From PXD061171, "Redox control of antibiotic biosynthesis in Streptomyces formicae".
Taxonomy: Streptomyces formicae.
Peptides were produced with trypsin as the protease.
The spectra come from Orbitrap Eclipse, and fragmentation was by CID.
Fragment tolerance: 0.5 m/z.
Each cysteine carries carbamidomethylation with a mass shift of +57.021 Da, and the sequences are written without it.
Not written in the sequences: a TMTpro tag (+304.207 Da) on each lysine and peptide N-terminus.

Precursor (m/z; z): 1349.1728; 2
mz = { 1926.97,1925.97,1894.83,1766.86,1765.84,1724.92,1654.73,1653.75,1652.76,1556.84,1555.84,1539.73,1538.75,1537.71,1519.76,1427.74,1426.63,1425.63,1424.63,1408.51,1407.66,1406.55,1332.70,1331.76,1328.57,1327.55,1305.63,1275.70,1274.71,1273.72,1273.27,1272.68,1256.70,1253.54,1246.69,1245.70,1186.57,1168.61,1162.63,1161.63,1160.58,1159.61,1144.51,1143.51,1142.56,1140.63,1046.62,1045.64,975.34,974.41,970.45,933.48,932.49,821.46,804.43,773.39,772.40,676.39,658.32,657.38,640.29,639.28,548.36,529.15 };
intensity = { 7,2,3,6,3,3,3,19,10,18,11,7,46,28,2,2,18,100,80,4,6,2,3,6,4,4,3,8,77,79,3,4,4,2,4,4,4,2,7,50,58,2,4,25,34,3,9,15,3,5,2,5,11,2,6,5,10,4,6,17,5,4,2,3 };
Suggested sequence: ATAQQQIDIPGQPASDDQPAGER
Posterior probability: 99%
Molecular formula: C106[13C]7H182N32[15N]2O42 | Monoisotopic mass: 2696.3326 Da | Precursor error: -0.6 ppm | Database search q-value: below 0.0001 | Protein match: Transcription termination factor Rho (rho, A0A291QGB5) | Position in protein: 134-156 | Neutral mass: 2696.331 Da | Residues the ladder does not order: A1-A3, P13-A14, S15-D16, P19-R23
Matched peaks: 529.15 y5, 548.36 b3, 639.28 y6-H2O, 640.29 y6-NH3, 657.38 y6, 676.39 b4, 772.40 y7, 773.39 y7 isotope, 804.43 b5, 932.49 b6, 933.48 b6 isotope, 974.41 y9, 975.34 y9 isotope, 1045.64 b7, 1046.62 b7 isotope, 1142.56 y11, 1160.58 b8, 1161.63 b8 isotope, 1245.70 a9, 1253.54 y12-NH3, 1256.70 b9-NH3, 1273.72 b9, 1274.71 b9 isotope, 1327.55 y13, 1328.57 y13 isotope, 1406.55 y14-H2O, 1407.66 y14-NH3, 1408.51 y14-NH3 isotope, 1424.63 y14, 1427.74 b11, 1519.76 y15-H2O, 1537.71 y15, 1538.75 b12-NH3, 1539.73 b12-NH3 isotope, 1555.84 b12, 1652.76 y16, 1765.84 y17, 1925.97 b16